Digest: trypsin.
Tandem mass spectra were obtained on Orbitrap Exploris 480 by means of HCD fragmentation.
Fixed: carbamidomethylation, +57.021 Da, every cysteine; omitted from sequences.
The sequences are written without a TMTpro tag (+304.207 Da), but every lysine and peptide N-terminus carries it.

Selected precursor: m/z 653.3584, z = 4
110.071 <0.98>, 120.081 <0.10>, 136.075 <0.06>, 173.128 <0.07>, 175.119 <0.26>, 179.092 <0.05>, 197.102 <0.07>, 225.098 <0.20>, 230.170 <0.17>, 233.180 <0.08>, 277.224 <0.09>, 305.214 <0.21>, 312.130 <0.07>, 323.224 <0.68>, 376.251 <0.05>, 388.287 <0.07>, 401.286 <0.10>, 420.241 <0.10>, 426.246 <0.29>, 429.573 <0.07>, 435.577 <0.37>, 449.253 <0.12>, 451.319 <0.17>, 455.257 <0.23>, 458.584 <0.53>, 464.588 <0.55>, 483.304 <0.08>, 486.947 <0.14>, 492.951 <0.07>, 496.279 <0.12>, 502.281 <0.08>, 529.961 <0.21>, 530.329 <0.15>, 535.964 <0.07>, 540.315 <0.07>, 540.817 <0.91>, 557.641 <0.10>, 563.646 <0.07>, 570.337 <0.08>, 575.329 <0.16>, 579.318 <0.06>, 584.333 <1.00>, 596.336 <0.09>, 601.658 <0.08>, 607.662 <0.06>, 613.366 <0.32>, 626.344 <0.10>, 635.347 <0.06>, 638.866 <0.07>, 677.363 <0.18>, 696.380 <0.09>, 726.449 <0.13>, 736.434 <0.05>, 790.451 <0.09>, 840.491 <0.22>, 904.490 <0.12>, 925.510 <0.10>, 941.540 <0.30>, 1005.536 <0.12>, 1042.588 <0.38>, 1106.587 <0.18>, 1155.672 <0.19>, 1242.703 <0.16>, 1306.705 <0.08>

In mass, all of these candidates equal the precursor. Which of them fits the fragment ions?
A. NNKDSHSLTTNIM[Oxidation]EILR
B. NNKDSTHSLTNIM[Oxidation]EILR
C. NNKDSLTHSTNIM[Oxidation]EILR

Answer: A

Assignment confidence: 0.99
Identified fragments: immonium H (110.071), y1 (175.119), internal SH-28 (197.102), internal SH (225.098), intact tag (305.214), internal SHS (312.130), y3 (401.286), b6(3+) (435.577), b7(3+) (464.588), b3(2+) (483.304), b8(3+) (502.281), y4 (530.329), b9(3+) (535.964), b4(2+) (540.817), b5-18(2+) (575.329), b5(2+) (584.333), b11(3+) (607.662), y5-64 (613.366), y5 (677.363), b7(2+) (696.380), y6-64 (726.449), y6 (790.451), y7-64 (840.491), y7 (904.490), y8-64 (941.540), y8 (1005.536), y9-64 (1042.588), y9 (1106.587), y10-64 (1155.672), y11-64 (1242.703), y11 (1306.705)